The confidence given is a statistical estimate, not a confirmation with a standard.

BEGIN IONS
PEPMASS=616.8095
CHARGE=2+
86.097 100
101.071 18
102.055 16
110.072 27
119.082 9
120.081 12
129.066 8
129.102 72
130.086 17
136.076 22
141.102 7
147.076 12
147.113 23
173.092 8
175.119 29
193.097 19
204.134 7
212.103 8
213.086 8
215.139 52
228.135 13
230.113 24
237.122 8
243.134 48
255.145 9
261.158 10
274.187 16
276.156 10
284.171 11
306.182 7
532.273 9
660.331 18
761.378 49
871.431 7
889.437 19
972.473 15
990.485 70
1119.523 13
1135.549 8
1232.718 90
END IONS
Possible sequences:
#1 IETQTQEEVR | 99%
Modifications: none | Precursor error: +0.0 ppm | Intensity explained: 55% | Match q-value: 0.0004 | Protein match: Secretogranin-2 (Scg2, Q03517) | Species: Mus musculus | Precursor neutral mass: 1231.604 Da | Order taken from the database: none
Identified fragments:
- 86.097: imm(L/I)
- 101.071: imm(Q)
- 102.055: imm(E)
- 175.119: y1
- 212.103: int. TQ-H2O
- 215.139: a2
- 230.113: int. TQ
- 243.134: b2
- 274.187: y2
- 532.273: y4
- 660.331: y5
- 761.378: y6
- 871.431: y7-H2O
- 889.437: y7
- 972.473: y8-H2O
- 990.485: y8
- 1119.523: y9

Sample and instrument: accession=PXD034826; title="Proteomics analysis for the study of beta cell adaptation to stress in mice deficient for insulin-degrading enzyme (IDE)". Derived from Mus musculus. Islets (~100 per mouse) lysed in RIPA, ethanol-precipitated, reduced/alkylated (TCEP/CAA), trypsin digested; nanoLC on 50 cm C18 column, 180 min gradient, Q Exactive Plus, top-10 data-dependent HCD, triplicate injections. Sample details: strain: NOD; material: pancreatic islets. Protease used: trypsin. Note that fragments of known charge are reported as if singly charged.